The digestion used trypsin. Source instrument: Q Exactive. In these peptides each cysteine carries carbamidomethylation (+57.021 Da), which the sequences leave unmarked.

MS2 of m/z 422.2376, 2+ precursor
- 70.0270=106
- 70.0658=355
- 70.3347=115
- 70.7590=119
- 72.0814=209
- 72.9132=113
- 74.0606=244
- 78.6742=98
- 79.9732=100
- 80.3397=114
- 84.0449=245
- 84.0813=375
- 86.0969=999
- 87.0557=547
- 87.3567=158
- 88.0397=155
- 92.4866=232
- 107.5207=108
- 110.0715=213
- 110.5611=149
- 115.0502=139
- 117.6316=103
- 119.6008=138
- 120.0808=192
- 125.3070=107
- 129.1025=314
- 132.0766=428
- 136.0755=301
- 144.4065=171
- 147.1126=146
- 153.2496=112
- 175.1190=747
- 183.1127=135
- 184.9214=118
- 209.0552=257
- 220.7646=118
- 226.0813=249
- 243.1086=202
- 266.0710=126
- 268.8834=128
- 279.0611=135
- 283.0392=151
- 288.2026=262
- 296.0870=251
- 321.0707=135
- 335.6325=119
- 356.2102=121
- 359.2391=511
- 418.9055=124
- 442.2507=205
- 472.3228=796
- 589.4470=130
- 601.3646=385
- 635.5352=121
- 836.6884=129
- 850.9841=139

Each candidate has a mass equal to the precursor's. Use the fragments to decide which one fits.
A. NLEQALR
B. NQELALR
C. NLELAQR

B
Matched b and y ions by option: 3 for A, 6 for B and 1 for C.

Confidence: 99%
Peak assignments: 84.0449 imm(E-H2O); 86.0969 imm(L/I); 87.0557 a1+; 175.1190 y1+; 226.0813 b2-NH3+; 243.1086 b2+; 288.2026 y2+; 356.2102 y6-H2O++; 359.2391 y3+; 472.3228 y4+; 601.3646 y5+